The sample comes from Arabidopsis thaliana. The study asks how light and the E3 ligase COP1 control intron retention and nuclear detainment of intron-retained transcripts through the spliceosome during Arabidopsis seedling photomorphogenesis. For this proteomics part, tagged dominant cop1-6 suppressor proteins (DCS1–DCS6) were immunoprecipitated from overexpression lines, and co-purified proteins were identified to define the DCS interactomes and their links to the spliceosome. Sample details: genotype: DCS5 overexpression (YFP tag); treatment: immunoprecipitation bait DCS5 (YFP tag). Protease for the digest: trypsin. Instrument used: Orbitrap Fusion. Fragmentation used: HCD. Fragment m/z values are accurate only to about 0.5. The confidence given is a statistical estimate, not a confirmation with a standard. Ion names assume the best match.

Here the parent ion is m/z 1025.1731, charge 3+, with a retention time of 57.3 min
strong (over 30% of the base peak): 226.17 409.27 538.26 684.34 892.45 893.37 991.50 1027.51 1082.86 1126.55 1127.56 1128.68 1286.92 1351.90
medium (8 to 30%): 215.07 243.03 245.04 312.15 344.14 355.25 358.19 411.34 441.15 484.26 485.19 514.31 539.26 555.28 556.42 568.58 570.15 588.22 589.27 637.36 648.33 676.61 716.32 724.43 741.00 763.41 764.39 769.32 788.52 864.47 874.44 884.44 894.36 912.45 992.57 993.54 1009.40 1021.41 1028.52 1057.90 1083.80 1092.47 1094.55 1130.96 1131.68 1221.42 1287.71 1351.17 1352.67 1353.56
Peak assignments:
a(2)	215.07
b(2)	243.03
y(4)-H2O	355.25
b(3)	358.19
b(4)-H2O	441.15
y(5)-H2O	484.26
y(5)-H2O 13C	485.19
b(9)++	514.31
b(5)-H2O	570.15
b(5)	588.22
b(5) 13C	589.27
b(12)++	676.61
y(7) or b(6)	716.32
b(13)++	741.00
y(15)-H2O++	788.52
a(8)	884.44
y(9)-H2O	892.45
y(9)-H2O 13C	893.37
b(8)	912.45
b(9)	1027.51
b(9) 13C	1028.52
b(19)++	1082.86
b(10)	1126.55
b(10) 13C	1127.56
y(21)++ or b(20)++	1130.96
b(23)++	1286.92
b(24)++	1351.17
Proposed sequence: LEDTEKPVDVPQEEAEPKEPPVDEVIAA
Conf.: 90%
Chemical formula: C134H213N31O51
Theoretical neutral mass: 3072.5027 Da
Error: -1.7 ppm
Backbone bonds with an ion: 11 of 27
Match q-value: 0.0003
Precursor neutral mass: 3072.497 Da